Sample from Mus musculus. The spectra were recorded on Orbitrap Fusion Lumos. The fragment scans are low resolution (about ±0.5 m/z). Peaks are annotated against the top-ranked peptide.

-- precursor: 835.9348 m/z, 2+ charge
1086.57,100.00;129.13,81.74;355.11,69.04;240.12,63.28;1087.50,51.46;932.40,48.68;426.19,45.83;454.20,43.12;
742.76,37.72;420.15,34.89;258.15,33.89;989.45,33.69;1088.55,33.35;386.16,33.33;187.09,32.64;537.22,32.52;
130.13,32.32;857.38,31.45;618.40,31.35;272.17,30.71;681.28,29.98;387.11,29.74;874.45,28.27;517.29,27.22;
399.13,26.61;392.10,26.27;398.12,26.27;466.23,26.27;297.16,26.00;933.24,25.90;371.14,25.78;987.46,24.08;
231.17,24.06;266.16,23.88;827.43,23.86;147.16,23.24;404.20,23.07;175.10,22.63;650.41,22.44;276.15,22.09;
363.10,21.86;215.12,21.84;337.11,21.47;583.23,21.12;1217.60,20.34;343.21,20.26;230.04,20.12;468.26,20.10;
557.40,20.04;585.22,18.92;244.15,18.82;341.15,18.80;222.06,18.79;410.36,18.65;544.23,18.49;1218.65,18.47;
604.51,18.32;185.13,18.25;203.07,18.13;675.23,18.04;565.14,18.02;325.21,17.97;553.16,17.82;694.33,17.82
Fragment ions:
129.13: y1-H2O+
355.11: b3+
240.12: b2+
426.19: a4+
454.20: b4+
258.15: y2-H2O+
1088.55: y9+
386.16: y3-H2O+
618.40: y5+
874.45: y7+
517.29: y4+
987.46: y8+
147.16: y1+
404.20: y3+
276.15: y2+
337.11: b3-H2O+
583.23: b5+
1217.60: y10+
222.06: b2-H2O+
1218.65: y10+ 13C
Call: [Gln->pyro-Glu]-QKDVETLQQTIQEK (confidence 99%)
Modified residues: cyclisation to pyroglutamate on the N-terminus
Elemental formula: C71H119N19O27
Precursor mass error: +1.7 ppm
Neutral mass: 1669.855 Da
Residues the ladder does not order: Q1-K2